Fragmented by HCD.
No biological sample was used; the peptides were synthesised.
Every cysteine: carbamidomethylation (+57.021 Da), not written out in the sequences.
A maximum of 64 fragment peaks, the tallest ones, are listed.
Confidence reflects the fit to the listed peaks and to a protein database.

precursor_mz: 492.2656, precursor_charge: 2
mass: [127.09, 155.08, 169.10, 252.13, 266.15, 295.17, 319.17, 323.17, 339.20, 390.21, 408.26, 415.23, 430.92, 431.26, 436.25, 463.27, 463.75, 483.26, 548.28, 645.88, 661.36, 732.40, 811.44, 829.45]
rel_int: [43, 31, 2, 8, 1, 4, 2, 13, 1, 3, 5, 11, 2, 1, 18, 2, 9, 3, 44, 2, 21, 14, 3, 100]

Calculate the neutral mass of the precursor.
It comes to 982.517 Da, via (m/z − 1.00728) × 2.

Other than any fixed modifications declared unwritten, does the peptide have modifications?
The answer is no.

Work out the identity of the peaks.
319.17: y3 +GSR, 390.21: y4 +A, 548.28: y6 +GT, 661.36: y7 +L, 732.40: y8 +A, 829.45: y9 +P, 415.23: y9(2+), 463.75: y10(2+) +P, 155.08: b2 +GP, 252.13: b3 +P, 323.17: b4 +A, 436.25: b5 +L, 811.44: y9-H2O, 127.09: a2, 295.17: a4, 408.26: a5, 483.26: p-H2O(2+), 169.10: int(PA), 266.15: int(PPA), 339.20: int(PALG)

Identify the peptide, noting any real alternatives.
GPPALGTAGSR
Confidence: 99%

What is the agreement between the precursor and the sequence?
By calculation the m/z is 492.2671, which means an error of -3.0 ppm.

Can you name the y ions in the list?
y3, y4, y6, y7, y8, y9 and y10.

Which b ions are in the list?
b2, b3, b4 and b5.

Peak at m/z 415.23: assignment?
Peak m/z 415.23 -> y9(2+): the last 9 residues (PALGTAGSR), charge 2+.